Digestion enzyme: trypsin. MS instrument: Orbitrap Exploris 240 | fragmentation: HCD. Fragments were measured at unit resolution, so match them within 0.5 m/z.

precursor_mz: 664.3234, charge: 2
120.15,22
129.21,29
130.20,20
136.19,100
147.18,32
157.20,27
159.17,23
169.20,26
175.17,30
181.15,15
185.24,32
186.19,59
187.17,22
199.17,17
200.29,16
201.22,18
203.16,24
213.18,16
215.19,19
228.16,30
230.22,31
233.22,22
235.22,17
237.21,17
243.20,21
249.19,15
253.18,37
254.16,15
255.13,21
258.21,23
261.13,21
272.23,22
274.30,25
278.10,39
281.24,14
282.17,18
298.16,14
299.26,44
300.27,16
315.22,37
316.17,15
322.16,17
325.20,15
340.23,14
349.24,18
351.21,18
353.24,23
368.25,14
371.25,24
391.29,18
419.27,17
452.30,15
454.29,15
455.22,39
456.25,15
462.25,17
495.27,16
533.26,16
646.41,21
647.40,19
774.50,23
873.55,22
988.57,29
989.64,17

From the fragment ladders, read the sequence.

Since the precursor at m/z 664.3234 has charge 2+, its neutral mass is 1326.632 Da.

From a start of water plus a proton (19.018), the y ions read from the C-terminal end:
y2 272.23: +253.21 = possibly P + R
y3 419.27: +147.04 = F
y4 533.26: +113.99 = N
y5 646.41: +113.15 = L/I
y6 774.50: +128.09 = K/Q
y7 873.55: +99.05 = V
y8 988.57: +115.02 = D
The gap from the last y ion to the whole peptide (MH+) is 339.07, which corresponds to a gap that this step does not resolve

b ladder, starting at 1.007 for a proton, read from the N-terminus:
b2 203.16: +202.15 = possibly A + M, or C + V, or D + S, or T + T
b3 340.23: +137.07 = H
b4 455.22: +114.99 = D

Putting the steps together: <gap 202.15>HDV(K/Q)LNF<gap 253.21>. This is not a full sequence. L = Leu or Ile.

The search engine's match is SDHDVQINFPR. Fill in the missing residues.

The gap of 202.15 is SD, calculated 202.059.
The gap of 253.21 is PR, calculated 253.154.
Peptide mass: 1326.632 Da (calculated).

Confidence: 0.99
Annotated peaks: Imm-F at 120.15; y1-H2O at 157.20; y1 or a2 at 175.17; b2 at 203.16; y2 at 272.23; b3-H2O at 322.16; b3 at 340.23; y3 at 419.27; b4 at 455.22; b4 iso1 at 456.25; y4 at 533.26; y5 at 646.41; y6 at 774.50; y7 at 873.55; y8 at 988.57; y8 iso1 at 989.64